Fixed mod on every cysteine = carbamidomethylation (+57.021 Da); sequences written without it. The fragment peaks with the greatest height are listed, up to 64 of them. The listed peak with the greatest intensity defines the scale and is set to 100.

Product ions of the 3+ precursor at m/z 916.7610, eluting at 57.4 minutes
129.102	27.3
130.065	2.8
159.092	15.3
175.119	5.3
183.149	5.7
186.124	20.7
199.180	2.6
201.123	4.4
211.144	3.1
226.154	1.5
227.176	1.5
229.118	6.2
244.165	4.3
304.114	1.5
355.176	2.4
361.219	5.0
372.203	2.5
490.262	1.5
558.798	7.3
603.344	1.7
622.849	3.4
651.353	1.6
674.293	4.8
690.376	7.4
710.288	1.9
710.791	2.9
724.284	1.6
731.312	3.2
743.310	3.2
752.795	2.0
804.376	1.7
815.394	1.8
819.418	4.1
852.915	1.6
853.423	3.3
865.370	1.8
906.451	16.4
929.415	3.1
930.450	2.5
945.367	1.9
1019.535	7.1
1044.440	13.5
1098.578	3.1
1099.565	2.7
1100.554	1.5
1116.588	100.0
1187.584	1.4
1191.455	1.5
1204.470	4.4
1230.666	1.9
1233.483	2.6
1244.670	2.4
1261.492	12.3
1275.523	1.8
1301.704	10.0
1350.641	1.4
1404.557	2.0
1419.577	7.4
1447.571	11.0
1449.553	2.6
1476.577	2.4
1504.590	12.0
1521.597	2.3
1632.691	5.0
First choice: VEECRGPTDCGWGKPISESLESVR
Estimated probability: 0.99
Mods: only the fixed ones; Elemental formula: C114H182N34O41S2; Precursor error: -1.1 ppm; Matched intensity: 79%; Protein: Sperm acrosome membrane-associated protein 1 (SPACA1, Q9HBV2); Protein positions: 112-135; Species: Homo sapiens; Precursor neutral mass: 2747.261 Da
Interpreted peaks:
1116.588 → y10
186.124 → int. GK
906.451 → y8
159.092 → imm. W
1044.440 → b9
1261.492 → b11
1504.590 → b13
1447.571 → b12
1301.704 → y12
1419.577 → a12
690.376 → y6
558.798 → y10^2
1019.535 → y9
229.118 → b2
183.149 → int. PI-28
175.119 → y1
361.219 → y3
1632.691 → b14
674.293 → b5
1204.470 → b10
201.123 → a2
819.418 → y7
622.849 → y11^2
731.312 → b6
929.415 → b8
1098.578 → y10-18
211.144 → int. PI
1099.565 → y10-17
372.203 → int. WGK
752.795 → b13^2
865.370 → b15^2
603.344 → y5
651.353 → y12^2
852.915 → y15^2
724.284 → b12^2
490.262 → y4
226.154 → int. KP
304.114 → int. SES

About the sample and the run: The specimen is from Homo sapiens. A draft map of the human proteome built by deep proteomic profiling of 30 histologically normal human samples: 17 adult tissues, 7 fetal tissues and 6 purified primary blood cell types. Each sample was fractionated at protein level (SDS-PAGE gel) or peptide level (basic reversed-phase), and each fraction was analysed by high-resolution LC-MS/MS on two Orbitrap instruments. Recorded for this sample: clinical group: histologically normal; time: adult; material: testis; extract: basic reversed-phase peptide fractionation; method: basic reversed-phase fractionation, LTQ Orbitrap Elite; fraction: 09. The protease used was trypsin. Method used for fragmentation: HCD.